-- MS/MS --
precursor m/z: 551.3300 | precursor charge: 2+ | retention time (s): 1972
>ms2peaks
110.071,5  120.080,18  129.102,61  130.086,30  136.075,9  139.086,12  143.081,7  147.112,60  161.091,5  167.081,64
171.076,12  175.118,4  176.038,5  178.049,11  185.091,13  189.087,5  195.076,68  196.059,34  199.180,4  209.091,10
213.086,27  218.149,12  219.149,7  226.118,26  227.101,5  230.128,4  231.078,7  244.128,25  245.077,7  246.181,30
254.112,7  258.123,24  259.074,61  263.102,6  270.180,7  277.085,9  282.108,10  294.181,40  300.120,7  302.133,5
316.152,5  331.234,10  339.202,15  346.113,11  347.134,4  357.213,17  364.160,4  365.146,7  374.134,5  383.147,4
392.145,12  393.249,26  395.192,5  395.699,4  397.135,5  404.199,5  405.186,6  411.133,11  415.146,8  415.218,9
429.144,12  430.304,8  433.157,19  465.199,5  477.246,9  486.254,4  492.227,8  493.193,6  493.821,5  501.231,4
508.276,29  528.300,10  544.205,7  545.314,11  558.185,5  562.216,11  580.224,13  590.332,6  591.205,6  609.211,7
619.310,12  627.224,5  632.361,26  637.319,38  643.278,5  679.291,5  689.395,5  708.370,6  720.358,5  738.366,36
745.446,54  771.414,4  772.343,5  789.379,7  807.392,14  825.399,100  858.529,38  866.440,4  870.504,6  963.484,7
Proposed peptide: DKILSDVLAK
Est. probability: 0.99
Elemental formula: C49H88N12O16; Calculated mass: 1100.6441 Da; Explained intensity: 28%; Cleavages seen: 8 of 9; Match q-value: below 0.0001; Neutral mass: 1100.645 Da
Matched peaks:
y1 147.112
y2 218.149
y3 331.234
y4 430.304
y6 632.361
y7 745.446
y8 858.529
y9²⁺ 493.821
b2 244.128
b3 357.213
b7 771.414
y1-H2O 129.102
y1-NH3 130.086
y5-NH3 528.300
b2-H2O 226.118
b2-NH3 227.101
b3-H2O 339.202
int SDV 302.133
int LSD 316.152
int LSDV 415.218

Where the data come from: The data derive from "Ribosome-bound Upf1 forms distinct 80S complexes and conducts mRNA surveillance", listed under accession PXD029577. Sampled organism(s): Saccharomyces cerevisiae. The protease used was trypsin.